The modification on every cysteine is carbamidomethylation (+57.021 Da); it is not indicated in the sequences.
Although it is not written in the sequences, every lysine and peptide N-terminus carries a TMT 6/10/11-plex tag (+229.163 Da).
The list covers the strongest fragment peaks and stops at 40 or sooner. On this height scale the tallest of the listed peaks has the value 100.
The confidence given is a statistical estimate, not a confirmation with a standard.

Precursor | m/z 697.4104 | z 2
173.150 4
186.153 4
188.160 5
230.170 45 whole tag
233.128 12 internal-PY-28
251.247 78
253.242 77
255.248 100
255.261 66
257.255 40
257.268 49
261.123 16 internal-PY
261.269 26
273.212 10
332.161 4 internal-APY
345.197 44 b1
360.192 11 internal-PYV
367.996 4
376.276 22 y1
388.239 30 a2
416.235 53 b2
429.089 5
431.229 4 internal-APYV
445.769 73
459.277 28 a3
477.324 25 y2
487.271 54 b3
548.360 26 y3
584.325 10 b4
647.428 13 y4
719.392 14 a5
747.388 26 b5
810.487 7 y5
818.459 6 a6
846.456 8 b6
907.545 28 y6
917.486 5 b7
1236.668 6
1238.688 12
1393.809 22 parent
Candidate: DAAPYVATK (confidence 99%)
Mods: only the fixed ones
Formula: C58[13C]8H106N12[15N]2O18
Explained intensity: 48%
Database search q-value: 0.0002
Organism: Cyprinodon variegatus
Neutral mass: 1392.806 Da
Order taken from the database: none

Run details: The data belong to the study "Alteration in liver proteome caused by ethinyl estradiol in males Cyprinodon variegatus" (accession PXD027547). The biological source of the sample is Cyprinodon variegatus. Sample details: run type: fraction series; material: liver; sex: male; TMT mix: 5 ethinyl estradiol 100 ng/L pools and 5 solvent control (DMSO) pools; time: 7 days exposure. The enzyme used for digestion was trypsin. Instrument = LTQ Orbitrap Elite.